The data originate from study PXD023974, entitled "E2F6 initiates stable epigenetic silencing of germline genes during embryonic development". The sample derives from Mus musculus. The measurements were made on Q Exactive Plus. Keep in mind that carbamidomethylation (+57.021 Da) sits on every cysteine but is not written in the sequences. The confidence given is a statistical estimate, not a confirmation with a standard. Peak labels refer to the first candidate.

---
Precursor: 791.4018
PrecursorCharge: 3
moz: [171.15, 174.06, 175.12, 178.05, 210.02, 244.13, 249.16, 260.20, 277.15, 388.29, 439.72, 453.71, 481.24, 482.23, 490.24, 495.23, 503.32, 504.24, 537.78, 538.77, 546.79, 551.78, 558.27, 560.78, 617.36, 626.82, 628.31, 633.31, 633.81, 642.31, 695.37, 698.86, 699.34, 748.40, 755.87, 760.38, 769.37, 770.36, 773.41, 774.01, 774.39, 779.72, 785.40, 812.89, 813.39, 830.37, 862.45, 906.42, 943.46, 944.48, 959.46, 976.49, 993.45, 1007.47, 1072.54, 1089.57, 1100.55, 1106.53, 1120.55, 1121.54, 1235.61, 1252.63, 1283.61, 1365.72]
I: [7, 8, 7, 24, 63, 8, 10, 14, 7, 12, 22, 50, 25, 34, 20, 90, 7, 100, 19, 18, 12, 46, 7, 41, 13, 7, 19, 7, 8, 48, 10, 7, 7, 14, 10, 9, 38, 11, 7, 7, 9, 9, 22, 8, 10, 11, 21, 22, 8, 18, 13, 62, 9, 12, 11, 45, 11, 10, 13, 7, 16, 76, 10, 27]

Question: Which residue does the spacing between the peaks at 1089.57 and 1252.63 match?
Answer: The distance between the peaks is 163.06, which fits the residue mass of tyrosine (Y), 163.06.

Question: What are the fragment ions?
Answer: 174.06: b(1), 244.13: internal DK, 249.16: internal IY-CO, 260.20: y(2), 277.15: internal IY, 388.29: y(3), 453.71: b(7)^2, 495.23: b(8)-H2O^2, 503.32: y(4), 504.24: b(8)^2, 551.78: b(9)-H2O^2, 558.27: b(4), 560.78: b(9)^2, 617.36: y(5), 626.82: y(10)^2, 633.31: b(10)-H2O^2, 633.81: b(10)-H2O^2 M+1, 642.31: b(10)^2, 695.37: y(17)^3, 698.86: b(11)^2, 748.40: y(6), 755.87: b(12)^2, 769.37: b(6), 770.36: b(6) M+1, 785.40: precursor-H2O^3, 812.89: b(13)^2, 813.39: b(13)^2 M+1, 862.45: y(7), 906.42: b(7), 959.46: y(8)-NH3, 976.49: y(8), 1007.47: b(8), 1072.54: y(9)-NH3, 1089.57: y(9), 1120.55: b(9), 1121.54: b(9) M+1, 1235.61: y(10)-NH3, 1252.63: y(10), 1283.61: b(10), 1365.72: y(11)

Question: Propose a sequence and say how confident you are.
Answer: [+42.0106]-MDIRPNHTIYINNMNDKIK
How sure: almost certain
Lower-ranked matches: none found